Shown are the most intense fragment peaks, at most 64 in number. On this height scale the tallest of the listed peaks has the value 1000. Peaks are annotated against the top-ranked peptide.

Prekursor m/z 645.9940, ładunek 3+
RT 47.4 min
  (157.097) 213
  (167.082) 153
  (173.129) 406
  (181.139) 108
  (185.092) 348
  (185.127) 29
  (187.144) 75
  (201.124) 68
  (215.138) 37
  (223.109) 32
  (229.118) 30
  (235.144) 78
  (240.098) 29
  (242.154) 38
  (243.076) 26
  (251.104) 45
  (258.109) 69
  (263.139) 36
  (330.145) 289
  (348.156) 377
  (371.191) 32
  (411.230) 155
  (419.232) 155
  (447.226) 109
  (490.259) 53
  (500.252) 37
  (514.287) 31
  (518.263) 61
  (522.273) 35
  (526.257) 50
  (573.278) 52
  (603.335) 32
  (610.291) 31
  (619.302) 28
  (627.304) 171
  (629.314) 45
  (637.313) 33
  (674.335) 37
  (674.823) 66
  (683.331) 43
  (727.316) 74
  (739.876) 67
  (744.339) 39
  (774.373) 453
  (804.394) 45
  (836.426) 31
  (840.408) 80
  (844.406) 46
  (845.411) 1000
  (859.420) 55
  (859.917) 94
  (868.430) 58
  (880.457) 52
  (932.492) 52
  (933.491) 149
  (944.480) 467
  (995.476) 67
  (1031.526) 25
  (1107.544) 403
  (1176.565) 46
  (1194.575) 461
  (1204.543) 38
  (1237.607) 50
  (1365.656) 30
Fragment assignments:
185.127,y1
514.287,y4
629.314,y5
744.339,y6
880.457,y7
995.476,y8
1237.607,y10
619.302,y10++
1365.656,y11
683.331,y11++
739.876,y12++
804.394,y13++
868.430,y14++
201.124,b2
727.316,y6-NH3
610.291,y10-H2O++
674.335,y11-H2O++
674.823,y11-NH3++
859.420,y14-H2O++
859.917,y14-NH3++
173.129,a2
Interpretation: SIQEIQELDK[+8.0142]DDESLR[+10.0083] (very high)
Mods: a heavy SILAC label on K10 and a heavy SILAC label on R16 | Theoretical neutral mass: 1934.9552 Da | Error: +2.6 ppm | Bond coverage: 11 of 15 | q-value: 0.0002 | Source protein: Rho GDP-dissociation inhibitor 1 (ARHGDIA, P52565) | Taxon: Homo sapiens | Measured neutral mass: 1934.960 Da | Order not fixed by the main ion series: S1-I2, E7-L8, E13-L15

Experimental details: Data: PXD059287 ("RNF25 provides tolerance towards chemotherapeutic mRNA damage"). The sample is from Homo sapiens. Sample details: strain: HAP1; material: cells; dose: 5 µM; time: 4 hours; extract: diGly (ubiquitin remnant) peptide enrichment. Protein cleavage by trypsin. How were the spectra acquired? On Q Exactive Plus, using HCD.